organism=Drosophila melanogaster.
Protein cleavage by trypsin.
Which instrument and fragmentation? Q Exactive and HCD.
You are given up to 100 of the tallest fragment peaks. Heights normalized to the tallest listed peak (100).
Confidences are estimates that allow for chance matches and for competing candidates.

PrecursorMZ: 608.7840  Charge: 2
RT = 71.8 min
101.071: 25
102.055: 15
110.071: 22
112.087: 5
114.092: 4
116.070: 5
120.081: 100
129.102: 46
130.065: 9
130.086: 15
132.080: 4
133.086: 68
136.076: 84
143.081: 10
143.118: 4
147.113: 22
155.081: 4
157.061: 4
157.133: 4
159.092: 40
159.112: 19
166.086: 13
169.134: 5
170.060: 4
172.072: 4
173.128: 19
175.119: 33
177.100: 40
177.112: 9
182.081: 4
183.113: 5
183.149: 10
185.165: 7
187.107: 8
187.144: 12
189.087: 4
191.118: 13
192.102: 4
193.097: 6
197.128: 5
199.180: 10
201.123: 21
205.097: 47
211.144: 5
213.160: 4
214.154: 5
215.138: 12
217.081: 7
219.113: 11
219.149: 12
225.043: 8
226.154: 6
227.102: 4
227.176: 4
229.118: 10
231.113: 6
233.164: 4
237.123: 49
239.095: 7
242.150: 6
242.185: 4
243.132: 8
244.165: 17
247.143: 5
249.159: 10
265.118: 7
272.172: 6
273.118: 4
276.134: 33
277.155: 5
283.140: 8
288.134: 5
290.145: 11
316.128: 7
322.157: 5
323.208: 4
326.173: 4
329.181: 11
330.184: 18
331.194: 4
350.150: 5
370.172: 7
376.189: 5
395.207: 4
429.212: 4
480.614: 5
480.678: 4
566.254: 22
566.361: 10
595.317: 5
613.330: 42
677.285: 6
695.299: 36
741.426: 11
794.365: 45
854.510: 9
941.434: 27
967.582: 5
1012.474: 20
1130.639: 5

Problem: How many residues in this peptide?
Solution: It has 10 residues.

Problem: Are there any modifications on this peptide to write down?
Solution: No, nothing to report.

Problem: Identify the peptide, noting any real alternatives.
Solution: GFAFVEFEDR
Posterior probability: 0.99
Other possibilities: none in contention

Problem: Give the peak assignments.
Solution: 120.081 imm(F), 205.097 b2, 794.365 y6, 177.100 a2, 695.299 y5, 175.119 y1, 276.134 b3, 941.434 y7, 566.254 y4, 1012.474 y8, 102.055 imm(E), 290.145 y2, 677.285 y5-H2O, 376.189 internal FVE, 112.087 imm(R-NH3), 273.118 y2-NH3

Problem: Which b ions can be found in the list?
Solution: b2 and b3.

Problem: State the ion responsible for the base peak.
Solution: m/z 120.081: imm(F), the immonium ion of phenylalanine.

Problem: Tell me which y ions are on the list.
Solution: y1, y2, y4, y5, y6, y7 and y8.